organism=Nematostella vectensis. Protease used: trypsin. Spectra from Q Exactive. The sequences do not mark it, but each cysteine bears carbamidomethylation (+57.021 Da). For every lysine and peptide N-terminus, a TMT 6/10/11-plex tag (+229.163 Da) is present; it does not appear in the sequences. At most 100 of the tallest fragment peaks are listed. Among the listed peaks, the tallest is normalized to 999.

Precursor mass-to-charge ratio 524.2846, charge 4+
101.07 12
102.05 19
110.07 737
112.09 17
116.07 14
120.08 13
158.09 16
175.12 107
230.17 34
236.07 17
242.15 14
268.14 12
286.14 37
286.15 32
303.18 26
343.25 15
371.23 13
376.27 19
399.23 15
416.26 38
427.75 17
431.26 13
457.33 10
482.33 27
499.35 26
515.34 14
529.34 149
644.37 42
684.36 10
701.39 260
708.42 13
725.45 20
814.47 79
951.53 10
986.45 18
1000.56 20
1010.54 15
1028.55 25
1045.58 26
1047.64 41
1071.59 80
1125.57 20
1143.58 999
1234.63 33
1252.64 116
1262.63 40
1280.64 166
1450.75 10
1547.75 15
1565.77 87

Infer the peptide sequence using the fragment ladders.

A precursor at m/z 524.2846 with charge 4+ means a neutral mass of 2093.109 Da.

y ladder from the C-terminus, baseline water + proton = 19.018:
y1 175.12: +156.10 = R
y2 303.18: +128.06 = Q
y3 416.26: +113.08 = L/I
y4 529.34: +113.08 = L/I
y5 644.37: +115.03 = D
y6 701.39: +57.02 = G
y7 814.47: +113.08 = L/I
y8 951.53: +137.06 = H
Step from the last y ion to MH+: 1142.59 = a stretch that the mass alone does not identify

b series | from N-terminus | start H+ (1.007):
b1 343.25: +342.24 = L/I with the terminal +229.16
b2 499.35: +156.10 = R
b4 725.45: +226.10 = a gap (could be E + P, in either order)
b? 1028.55: +303.10 = a stretch that the mass alone does not identify
b? 1143.58: +115.03 = D
b? 1280.64: +137.06 = H
b? 1450.75: +170.11 = a gap (could be A + V, or G + L/I, in either order)
b? 1565.77: +115.02 = D

Putting the steps together: LR[226.10][303.10]DHLGDLLQR. This is not a full sequence. Any L could be I.

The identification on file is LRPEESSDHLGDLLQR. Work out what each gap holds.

226.10: PE, 226.095 by calculation
303.10: ESS, 303.107 by calculation
Whole peptide: calculated 2093.107 Da, measured 2093.109.

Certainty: 99%
What each peak is:
imm. Q 101.07
imm. E 102.05
imm. H 110.07
imm. R-NH3 112.09
y1-NH3 158.09
y1 175.12
tag ion 230.17
int LQ 242.15
int LGD 286.14
y2-NH3 286.15
y2 303.18
b1 343.25
y3-NH3 399.23
y3 416.26
b5^2+ 427.75
b2-NH3 482.33
b2 499.35
y4 529.34
y5 644.37
y6-NH3 684.36
y6 701.39
b4-NH3 708.42
b4 725.45
y7 814.47
y8 951.53
a7 1000.56
b7-H2O 1010.54
b7 1028.55
b8-H2O 1125.57
b8 1143.58
a9 1252.64
b9-H2O 1262.63
b9 1280.64
b11 1450.75
b12-H2O 1547.75
b12 1565.77